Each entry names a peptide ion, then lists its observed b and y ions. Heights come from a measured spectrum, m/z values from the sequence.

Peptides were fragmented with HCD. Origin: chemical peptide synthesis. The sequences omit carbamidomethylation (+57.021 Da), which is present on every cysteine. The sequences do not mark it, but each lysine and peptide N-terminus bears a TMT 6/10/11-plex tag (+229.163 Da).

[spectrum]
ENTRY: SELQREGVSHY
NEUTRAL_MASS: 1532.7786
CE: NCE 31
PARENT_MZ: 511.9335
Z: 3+
|m/z|height|label|
|-----|-----|-----|
|182.081|71|y1|
|319.140|50|y2|
|406.172|20|y3|
|422.248|20|b5^2|
|446.245|50|b2|
|486.769|10|b6^2|
|515.280|50|b7^2|
|544.778|10|y9^2|
|559.329|40|b3|
|562.262|10|y5|
|564.814|182|b8^2|
|608.330|999|b9^2|
|676.860|232|b10^2|
|687.387|10|b4|
|691.305|10|y6|
|1215.653|10|b9|

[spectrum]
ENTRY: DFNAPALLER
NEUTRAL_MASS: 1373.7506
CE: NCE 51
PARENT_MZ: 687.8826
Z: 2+
|m/z|height|label|
|-----|-----|-----|
|175.119|769|y1|
|304.162|80|y2|
|345.197|779|b1|
|417.246|50|y3|
|492.266|360|b2|
|530.330|30|y4|
|601.367|20|y5|
|606.308|999|b3|
|677.346|579|b4|
|698.420|70|y6|
|769.457|20|y7|
|774.398|140|b5|
|845.435|100|b6|
|1030.568|40|y9|

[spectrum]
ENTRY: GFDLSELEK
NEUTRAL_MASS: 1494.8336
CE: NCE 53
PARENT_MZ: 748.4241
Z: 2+
|m/z|height|label|
|-----|-----|-----|
|287.192|450|b1|
|376.276|190|y1|
|434.260|200|b2|
|505.318|60|y2|
|549.287|999|b3|
|618.402|40|y3|
|662.371|110|b4|
|749.403|110|b5|
|834.477|20|y5|
|878.446|60|b6|

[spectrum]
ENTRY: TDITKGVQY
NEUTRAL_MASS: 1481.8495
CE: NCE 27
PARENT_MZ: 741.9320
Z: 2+
|m/z|height|label|
|-----|-----|-----|
|310.140|40|y2|
|331.218|120|b1|
|446.245|549|b2|
|509.321|240|b5^2|
|537.832|190|b6^2|
|559.329|140|b3|
|587.366|629|b7^2|
|651.395|999|b8^2|
|823.488|120|y5|
|924.535|140|y6|
|1017.634|50|b5|
|1037.619|280|y7|
|1074.656|30|b6|
|1152.646|90|y8|
|1173.724|50|b7|

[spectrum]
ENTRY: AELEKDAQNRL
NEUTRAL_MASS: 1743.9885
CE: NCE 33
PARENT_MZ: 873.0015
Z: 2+
|m/z|height|label|
|-----|-----|-----|
|288.203|30|y2|
|301.207|130|b1|
|402.246|80|y3|
|430.250|190|b2|
|530.305|40|y4|
|537.317|90|y7^2|
|543.334|70|b3|
|572.834|90|b6^2|
|601.342|999|y5|
|601.838|30|y8^2|
|608.353|10|b7^2|
|658.380|120|y9^2|
|672.377|140|b4|
|716.369|60|y6|
|722.901|40|y10^2|
|729.404|30|b9^2|
|807.454|200|b10^2|
|1029.635|30|b5|
|1073.626|70|y7|
|1144.661|400|b6|
|1202.669|40|y8|
|1215.698|10|b7|
|1315.753|50|y9|
|1343.757|10|b8|
|1444.796|30|y10|
|1457.800|10|b9|

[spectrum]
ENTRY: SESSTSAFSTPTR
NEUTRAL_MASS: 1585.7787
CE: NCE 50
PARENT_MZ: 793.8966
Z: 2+
|m/z|height|label|
|-----|-----|-----|
|175.119|999|y1|
|276.167|60|y2|
|317.202|490|b1|
|373.219|330|y3|
|446.245|619|b2|
|474.267|60|y4|
|533.277|470|b3|
|561.299|50|y5|
|620.309|430|b4|
|708.367|30|y6|
|721.357|340|b5|
|779.405|40|y7|
|808.389|410|b6|
|866.437|20|y8|
|879.426|160|b7|
|967.484|10|y9|
|1026.494|20|b8|
|1054.516|10|y10|